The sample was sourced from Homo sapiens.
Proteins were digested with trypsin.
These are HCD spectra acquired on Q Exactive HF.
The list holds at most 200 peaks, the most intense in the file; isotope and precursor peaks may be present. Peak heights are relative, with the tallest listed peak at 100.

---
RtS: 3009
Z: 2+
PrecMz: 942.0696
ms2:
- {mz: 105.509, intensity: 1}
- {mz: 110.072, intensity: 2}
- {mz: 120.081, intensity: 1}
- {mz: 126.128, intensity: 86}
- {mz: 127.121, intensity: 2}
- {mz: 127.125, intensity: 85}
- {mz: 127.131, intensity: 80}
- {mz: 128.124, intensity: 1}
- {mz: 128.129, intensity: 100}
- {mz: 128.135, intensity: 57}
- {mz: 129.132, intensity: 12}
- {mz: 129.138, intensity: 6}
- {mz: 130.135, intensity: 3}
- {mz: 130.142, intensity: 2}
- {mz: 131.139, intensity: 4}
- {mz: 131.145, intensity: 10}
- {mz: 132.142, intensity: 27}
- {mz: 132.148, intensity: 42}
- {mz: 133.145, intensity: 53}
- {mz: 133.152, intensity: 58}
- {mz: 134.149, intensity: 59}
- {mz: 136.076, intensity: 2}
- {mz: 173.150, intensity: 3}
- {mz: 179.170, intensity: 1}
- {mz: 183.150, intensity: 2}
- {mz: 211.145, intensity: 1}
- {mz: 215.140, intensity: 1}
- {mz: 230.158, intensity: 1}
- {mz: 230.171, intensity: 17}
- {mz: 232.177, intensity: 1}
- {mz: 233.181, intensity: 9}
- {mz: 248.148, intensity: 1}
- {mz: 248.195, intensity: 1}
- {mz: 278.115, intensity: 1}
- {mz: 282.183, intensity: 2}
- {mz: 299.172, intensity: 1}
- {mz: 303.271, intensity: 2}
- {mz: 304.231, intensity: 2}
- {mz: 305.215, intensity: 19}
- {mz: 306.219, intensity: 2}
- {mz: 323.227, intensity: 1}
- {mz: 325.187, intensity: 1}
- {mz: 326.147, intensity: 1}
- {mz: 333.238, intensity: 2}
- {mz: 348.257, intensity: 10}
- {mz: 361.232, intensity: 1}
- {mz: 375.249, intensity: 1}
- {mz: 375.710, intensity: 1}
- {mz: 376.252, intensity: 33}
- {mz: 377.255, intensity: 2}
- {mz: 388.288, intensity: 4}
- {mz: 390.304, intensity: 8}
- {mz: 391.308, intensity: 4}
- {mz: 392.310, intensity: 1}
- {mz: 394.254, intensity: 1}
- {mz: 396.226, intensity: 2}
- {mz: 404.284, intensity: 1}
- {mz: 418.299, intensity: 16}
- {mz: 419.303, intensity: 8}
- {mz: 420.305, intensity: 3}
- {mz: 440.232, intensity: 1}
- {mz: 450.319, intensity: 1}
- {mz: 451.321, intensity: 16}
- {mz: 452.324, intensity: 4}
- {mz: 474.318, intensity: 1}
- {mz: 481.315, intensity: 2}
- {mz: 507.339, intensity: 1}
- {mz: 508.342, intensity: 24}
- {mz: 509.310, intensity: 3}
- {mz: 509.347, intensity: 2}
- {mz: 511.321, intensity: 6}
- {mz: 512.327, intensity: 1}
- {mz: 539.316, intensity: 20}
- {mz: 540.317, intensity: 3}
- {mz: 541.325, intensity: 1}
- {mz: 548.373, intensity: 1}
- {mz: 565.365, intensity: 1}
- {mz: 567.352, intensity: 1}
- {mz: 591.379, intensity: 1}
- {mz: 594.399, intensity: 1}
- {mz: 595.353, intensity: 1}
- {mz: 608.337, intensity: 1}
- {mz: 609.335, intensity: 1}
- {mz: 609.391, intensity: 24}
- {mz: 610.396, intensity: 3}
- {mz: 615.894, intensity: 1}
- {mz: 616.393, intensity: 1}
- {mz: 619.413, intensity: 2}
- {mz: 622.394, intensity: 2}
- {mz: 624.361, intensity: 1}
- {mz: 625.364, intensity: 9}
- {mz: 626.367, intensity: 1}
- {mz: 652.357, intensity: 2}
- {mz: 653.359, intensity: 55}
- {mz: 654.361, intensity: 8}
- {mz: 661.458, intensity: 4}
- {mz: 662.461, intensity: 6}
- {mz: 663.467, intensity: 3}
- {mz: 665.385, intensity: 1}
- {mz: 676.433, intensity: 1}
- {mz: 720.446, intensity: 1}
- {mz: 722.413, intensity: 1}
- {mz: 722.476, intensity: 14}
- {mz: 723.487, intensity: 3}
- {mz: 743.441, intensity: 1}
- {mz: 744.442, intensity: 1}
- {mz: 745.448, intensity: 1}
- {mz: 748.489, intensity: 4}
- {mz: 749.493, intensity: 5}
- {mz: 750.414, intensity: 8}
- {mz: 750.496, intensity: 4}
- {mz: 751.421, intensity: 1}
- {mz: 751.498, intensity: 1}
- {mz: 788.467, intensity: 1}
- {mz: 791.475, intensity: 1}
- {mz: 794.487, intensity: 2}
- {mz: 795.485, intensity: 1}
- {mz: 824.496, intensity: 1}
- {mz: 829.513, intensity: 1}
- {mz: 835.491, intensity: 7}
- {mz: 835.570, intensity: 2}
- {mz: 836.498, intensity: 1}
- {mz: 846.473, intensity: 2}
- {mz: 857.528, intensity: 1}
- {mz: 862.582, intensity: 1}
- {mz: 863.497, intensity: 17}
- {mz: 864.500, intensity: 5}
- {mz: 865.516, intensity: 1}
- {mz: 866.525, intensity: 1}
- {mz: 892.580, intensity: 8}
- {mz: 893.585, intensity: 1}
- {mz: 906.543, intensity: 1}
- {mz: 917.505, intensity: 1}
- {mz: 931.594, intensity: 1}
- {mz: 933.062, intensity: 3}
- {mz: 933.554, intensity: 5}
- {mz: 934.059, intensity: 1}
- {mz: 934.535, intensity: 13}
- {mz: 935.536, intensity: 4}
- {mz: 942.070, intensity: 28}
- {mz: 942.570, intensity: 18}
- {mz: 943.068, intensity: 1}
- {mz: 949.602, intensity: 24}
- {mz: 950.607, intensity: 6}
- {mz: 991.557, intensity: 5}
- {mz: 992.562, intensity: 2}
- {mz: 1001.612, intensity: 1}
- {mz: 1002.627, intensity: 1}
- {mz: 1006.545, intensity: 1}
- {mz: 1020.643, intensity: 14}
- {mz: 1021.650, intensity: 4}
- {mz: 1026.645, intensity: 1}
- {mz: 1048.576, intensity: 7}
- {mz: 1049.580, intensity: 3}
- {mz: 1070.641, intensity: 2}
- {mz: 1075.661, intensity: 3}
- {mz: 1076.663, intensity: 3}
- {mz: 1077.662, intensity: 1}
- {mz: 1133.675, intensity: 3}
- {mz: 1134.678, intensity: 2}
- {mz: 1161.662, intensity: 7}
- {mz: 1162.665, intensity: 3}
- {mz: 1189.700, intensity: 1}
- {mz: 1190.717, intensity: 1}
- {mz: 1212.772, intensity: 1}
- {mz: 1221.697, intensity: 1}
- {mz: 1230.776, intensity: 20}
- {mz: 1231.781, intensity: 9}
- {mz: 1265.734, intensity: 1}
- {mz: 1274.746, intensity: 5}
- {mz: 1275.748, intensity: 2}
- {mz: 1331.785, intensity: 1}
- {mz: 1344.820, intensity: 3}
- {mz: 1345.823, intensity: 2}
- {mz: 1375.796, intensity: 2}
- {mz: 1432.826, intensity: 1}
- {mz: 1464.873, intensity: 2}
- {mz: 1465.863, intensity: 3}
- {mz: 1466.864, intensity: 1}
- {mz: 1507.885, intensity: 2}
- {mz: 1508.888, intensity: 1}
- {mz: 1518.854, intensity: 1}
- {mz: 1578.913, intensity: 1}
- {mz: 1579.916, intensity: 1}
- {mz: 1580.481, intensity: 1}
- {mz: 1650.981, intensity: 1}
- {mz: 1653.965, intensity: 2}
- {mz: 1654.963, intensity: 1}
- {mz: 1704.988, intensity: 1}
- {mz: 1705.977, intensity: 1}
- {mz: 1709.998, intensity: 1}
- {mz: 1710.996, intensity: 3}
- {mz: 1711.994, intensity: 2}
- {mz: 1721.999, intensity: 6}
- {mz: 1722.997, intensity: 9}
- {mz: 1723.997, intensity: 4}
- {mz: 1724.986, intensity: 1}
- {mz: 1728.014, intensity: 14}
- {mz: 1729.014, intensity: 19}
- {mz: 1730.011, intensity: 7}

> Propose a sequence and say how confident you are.
- (+304.21)-AYNPLAGGLLTGK(+304.21) | high

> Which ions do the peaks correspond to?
[(126.128, "reporter"), (127.121, "reporter"), (127.125, "reporter"), (127.131, "reporter"), (128.124, "reporter"), (128.129, "reporter"), (128.135, "reporter"), (129.132, "reporter"), (129.138, "reporter"), (130.135, "reporter"), (130.142, "reporter"), (131.139, "reporter"), (131.145, "reporter"), (132.142, "reporter"), (132.148, "reporter"), (133.145, "reporter"), (133.152, "reporter"), (134.149, "reporter"), (136.076, "Imm-Y"), (183.150, "int PL-CO"), (211.145, "int PL"), (215.140, "int LT"), (278.115, "int YN"), (282.183, "int PLA"), (299.172, "int LAGG"), (305.215, "tag ion"), (306.219, "tag ion isotope"), (325.187, "int NPL"), (348.257, "a1+"), (376.252, "b1+"), (377.255, "b1+ isotope"), (396.226, "int NPLA"), (451.321, "y1+"), (452.324, "y1+ isotope"), (508.342, "y2+"), (509.310, "int PLAGGL"), (509.347, "y2+ isotope"), (511.321, "a2+"), (512.327, "a2+ isotope"), (539.316, "b2+"), (540.317, "b2+ isotope"), (541.325, "b2+ 2nd isotope"), (591.379, "y3-H2O+"), (609.391, "y3+"), (610.396, "y3+ isotope"), (615.894, "y10++"), (616.393, "y10++ isotope"), (625.364, "a3+"), (626.367, "a3+ isotope"), (653.359, "b3+"), (654.361, "b3+ isotope"), (722.413, "a4+"), (722.476, "y4+"), (750.414, "b4+"), (751.421, "b4+ isotope"), (846.473, "b5-NH3+"), (863.497, "b5+"), (864.500, "b5+ isotope"), (892.580, "y6+"), (893.585, "y6+ isotope"), (906.543, "a6+"), (917.505, "b6-NH3+"), (931.594, "y7-H2O+"), (933.062, "parent-H2O++"), (933.554, "parent-NH3++"), (934.059, "parent-NH3++ isotope"), (934.535, "b6+"), (935.536, "b6+ isotope"), (942.070, "parent++"), (942.570, "parent++ isotope"), (943.068, "parent++ 2nd isotope"), (949.602, "y7+"), (950.607, "y7+ isotope"), (991.557, "b7+"), (992.562, "b7+ isotope"), (1020.643, "y8+"), (1021.650, "y8+ isotope"), (1048.576, "b8+"), (1049.580, "b8+ isotope"), (1161.662, "b9+"), (1162.665, "b9+ isotope"), (1212.772, "y10-H2O+"), (1230.776, "y10+"), (1231.781, "y10+ isotope"), (1274.746, "b10+"), (1275.748, "b10+ isotope"), (1344.820, "y11+"), (1345.823, "y11+ isotope"), (1375.796, "b11+"), (1432.826, "b12+"), (1507.885, "y12+"), (1508.888, "y12+ isotope")]